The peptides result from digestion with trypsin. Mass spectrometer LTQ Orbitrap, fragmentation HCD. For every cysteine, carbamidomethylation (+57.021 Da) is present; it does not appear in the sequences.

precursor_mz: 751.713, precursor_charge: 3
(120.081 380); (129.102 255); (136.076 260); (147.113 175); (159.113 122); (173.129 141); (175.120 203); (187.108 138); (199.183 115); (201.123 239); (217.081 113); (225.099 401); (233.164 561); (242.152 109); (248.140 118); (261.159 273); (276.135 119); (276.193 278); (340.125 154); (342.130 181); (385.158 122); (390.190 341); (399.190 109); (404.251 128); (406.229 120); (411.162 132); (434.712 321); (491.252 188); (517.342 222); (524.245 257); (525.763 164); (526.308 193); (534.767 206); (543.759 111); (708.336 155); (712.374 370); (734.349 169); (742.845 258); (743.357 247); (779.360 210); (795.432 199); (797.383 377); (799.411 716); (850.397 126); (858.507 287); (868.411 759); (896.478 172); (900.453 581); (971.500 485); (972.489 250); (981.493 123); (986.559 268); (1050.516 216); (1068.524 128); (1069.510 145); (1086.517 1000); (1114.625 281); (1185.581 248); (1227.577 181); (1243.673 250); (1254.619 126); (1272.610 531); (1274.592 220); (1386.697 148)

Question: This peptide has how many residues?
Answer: Number of residues: 22.

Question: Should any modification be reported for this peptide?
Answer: Negative.

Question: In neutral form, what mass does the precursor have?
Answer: M = (m/z − 1.00728) × 3 = 2252.117 Da.

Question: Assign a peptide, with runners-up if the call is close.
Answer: SHDALTTAALSVDATSGETHLR, probability 0.99

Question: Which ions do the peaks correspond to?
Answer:
- 159.11: int. SV-CO
- 173.13: int. LS-CO
- 175.12: y1
- 187.11: int. SV
- 201.12: int. LS
- 225.10: b2
- 340.13: b3
- 390.19: b8-H2O^2
- 399.19: b8^2
- 411.16: b4
- 434.71: b9^2
- 491.25: b10^2
- 524.25: b5
- 525.76: b11-H2O^2
- 526.31: y4
- 534.77: b11^2
- 543.76: y10^2
- 708.34: b7-H2O
- 712.37: y6
- 779.36: b8-H2O
- 797.38: b8
- 799.41: y7
- 850.40: b9-H2O
- 868.41: b9
- 900.45: y8
- 971.50: y9
- 981.49: b10
- 1050.52: b11-H2O
- 1068.52: b11
- 1069.51: y10-NH3
- 1086.52: y10
- 1185.58: y11
- 1254.62: y12-H2O
- 1272.61: y12

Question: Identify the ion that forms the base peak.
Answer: The signal at m/z 1086.517 is annotated y10: the last 10 residues (DATSGETHLR), charge 1+.